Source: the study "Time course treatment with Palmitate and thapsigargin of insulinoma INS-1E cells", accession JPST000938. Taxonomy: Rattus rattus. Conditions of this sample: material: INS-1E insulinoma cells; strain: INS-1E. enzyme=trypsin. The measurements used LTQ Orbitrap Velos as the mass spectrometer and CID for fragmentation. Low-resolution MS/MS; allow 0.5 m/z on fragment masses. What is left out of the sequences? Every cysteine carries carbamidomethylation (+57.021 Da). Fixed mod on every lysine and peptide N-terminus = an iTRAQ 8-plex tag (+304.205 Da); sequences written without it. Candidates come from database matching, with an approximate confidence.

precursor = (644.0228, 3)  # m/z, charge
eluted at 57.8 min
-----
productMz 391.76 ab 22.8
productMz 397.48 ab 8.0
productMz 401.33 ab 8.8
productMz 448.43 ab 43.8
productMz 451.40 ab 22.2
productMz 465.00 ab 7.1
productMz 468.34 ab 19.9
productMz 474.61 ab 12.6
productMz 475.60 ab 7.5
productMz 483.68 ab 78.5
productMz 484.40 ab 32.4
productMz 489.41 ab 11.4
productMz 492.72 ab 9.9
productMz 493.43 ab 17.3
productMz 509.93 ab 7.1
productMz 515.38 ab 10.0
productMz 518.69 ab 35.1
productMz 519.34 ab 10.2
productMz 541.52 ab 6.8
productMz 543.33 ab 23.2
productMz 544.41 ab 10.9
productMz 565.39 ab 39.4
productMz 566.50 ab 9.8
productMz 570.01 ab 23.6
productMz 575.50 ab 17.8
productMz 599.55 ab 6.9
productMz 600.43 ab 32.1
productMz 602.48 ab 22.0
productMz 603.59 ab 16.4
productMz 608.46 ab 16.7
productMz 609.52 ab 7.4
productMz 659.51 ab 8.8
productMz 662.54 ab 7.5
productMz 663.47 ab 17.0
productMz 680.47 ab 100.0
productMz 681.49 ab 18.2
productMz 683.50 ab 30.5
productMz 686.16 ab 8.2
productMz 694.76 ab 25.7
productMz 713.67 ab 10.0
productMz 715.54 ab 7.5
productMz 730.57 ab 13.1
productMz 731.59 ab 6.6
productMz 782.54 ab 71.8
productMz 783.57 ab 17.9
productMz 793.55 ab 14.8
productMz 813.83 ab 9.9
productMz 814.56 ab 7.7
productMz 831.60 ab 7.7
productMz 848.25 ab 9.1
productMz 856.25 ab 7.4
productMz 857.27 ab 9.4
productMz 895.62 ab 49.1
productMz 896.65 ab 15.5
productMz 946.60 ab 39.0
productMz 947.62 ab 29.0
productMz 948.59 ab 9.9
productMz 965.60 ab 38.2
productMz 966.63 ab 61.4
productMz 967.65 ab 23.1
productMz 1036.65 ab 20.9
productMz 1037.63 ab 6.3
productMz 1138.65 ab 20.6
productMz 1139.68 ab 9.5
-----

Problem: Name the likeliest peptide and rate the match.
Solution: ALIGATDPGDATPGTIR, almost certain

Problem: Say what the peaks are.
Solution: {"b7": 946.60, "b7 isotope": 947.62, "b12++": 694.76, "y5": 543.33, "b3": 602.48, "b10++": 608.46, "b5": 730.57, "b2": 489.41, "y5 isotope": 544.41, "y10++": 492.72, "b4": 659.51, "b6": 831.60, "y7": 715.54, "b10-H2O++": 599.55, "y11-H2O++": 541.52, "b5 isotope": 731.59}

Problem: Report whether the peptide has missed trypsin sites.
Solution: No missed cleavages.